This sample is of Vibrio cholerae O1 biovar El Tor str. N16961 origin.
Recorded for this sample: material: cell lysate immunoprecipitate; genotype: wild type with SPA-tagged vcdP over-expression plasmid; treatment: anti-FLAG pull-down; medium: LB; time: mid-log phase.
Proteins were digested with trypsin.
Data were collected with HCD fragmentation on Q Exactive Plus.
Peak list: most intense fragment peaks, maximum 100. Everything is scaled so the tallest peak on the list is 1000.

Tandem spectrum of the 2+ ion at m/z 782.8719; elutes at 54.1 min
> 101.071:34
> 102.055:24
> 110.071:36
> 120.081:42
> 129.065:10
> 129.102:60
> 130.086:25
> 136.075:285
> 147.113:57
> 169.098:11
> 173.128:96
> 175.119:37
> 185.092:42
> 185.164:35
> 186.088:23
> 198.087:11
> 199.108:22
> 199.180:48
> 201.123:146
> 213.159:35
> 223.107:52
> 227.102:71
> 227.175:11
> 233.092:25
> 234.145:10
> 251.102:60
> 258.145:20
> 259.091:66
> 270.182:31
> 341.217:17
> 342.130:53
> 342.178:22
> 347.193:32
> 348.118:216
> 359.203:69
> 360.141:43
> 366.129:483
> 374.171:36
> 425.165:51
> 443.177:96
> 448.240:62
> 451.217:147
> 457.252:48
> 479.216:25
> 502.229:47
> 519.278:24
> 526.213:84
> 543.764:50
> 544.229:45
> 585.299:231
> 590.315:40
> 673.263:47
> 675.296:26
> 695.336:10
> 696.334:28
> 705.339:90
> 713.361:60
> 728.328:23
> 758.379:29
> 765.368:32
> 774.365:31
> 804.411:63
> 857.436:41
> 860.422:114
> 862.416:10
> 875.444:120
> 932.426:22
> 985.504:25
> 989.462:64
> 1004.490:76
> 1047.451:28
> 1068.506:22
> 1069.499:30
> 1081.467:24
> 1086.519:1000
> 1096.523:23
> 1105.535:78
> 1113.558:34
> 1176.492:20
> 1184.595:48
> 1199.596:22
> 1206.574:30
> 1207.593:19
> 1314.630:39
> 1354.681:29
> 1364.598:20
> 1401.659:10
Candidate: YSDIPEFQPEPSR
Assignment confidence: 99%
Also possible: none
Elemental formula: C70H101N17O24 | Theoretical neutral mass: 1563.7205 Da | Precursor error: +5.6 ppm | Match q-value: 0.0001 | From protein: Sigma-54 dependent transcriptional activator (VC_2137, Q9KQ66) | Location: 383-395 | Taxon: Vibrio cholerae | Measured neutral mass: 1563.729 Da | Stretches of unproven order: P9-E10, P11-S12
Annotation:
imm Q: 101.071
imm E: 102.055
imm F: 120.081
imm Y: 136.075
y1: 175.119
internal PS: 185.092
internal PE-CO: 199.108
a2: 223.107
internal PE: 227.102
b2-H2O: 233.092
b2: 251.102
y3-NH3: 342.178
b3-H2O: 348.118
y3: 359.203
b3: 366.129
internal PEF: 374.171
a4: 451.217
b4: 479.216
internal PEFQ: 502.229
y9++: 543.764
y5: 585.299
y6-NH3: 696.334
y6: 713.361
internal PEFQPE: 728.328
y7: 860.422
y8: 989.462
y9-H2O: 1068.506
y9-NH3: 1069.499
y9: 1086.519
y10: 1199.596
y11: 1314.630
y12: 1401.659